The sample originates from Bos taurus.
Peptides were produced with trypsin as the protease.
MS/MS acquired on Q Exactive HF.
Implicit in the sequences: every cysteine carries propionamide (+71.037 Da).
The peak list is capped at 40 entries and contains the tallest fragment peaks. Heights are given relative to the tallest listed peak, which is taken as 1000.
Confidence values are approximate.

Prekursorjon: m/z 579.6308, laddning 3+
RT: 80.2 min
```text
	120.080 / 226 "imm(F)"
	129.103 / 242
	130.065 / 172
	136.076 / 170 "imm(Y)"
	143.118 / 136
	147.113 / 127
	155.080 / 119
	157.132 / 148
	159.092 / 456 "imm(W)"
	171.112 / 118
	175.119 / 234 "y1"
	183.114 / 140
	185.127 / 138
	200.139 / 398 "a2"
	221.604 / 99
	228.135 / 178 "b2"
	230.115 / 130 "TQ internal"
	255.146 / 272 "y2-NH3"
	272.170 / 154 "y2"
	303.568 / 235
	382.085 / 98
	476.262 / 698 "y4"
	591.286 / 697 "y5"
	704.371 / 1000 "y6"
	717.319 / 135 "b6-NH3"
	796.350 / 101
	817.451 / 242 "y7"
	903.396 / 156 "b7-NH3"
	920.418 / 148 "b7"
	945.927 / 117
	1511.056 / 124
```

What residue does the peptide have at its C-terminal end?
Arginine (R).

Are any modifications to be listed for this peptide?
No, none to report.

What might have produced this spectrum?
NLTQYNWLLDGFPR
Est. probability: 0.99
Could also be: none in contention

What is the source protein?
GTP:AMP phosphotransferase AK3, mitochondrial (AK3, P08760), residues 81 to 94.

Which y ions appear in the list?
y1, y2, y4, y5, y6 and y7.

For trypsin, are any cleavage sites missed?
No missed sites.